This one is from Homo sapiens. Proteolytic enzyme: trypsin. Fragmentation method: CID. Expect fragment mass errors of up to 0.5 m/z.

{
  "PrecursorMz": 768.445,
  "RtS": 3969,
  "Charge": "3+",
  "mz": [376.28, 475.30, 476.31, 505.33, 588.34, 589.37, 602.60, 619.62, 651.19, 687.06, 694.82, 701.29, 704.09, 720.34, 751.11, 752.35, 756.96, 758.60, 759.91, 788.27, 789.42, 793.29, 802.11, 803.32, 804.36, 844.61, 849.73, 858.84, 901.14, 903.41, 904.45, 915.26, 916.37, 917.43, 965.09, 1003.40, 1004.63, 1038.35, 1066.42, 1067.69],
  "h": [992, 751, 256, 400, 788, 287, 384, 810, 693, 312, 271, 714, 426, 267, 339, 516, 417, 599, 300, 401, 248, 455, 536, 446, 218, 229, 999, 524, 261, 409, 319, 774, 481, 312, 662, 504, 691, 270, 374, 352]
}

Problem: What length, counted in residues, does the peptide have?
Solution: 17 residues long.

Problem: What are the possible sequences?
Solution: [TMT6plex]-AFQGAVISPHYDSLLVK[TMT6plex]
Match confidence: confident

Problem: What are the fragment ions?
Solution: 376.28 is y1 | 475.30 is y2 | 476.31 is y2 iso1 | 588.34 is y3 | 589.37 is y3 iso1 | 602.60 is y8++ | 619.62 is b10++ or y15+++ | 651.19 is y9++ | 694.82 is y10++ | 701.29 is y4 | 704.09 is b5 | 751.11 is y11++ | 758.60 is b12++ | 788.27 is y5 | 789.42 is y5 iso1 | 802.11 is b13++ | 858.84 is b14++ | 903.41 is y6 | 915.26 is b15++ | 1003.40 is b8 | 1066.42 is y7

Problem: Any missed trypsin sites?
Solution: No missed sites.

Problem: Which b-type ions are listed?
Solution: b5, b8, b12, b13, b14 and b15.

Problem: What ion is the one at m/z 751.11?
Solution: The signal at m/z 751.11 corresponds to y11++, namely the last 11 residues (ISPHYDSLLVK), charge 2+.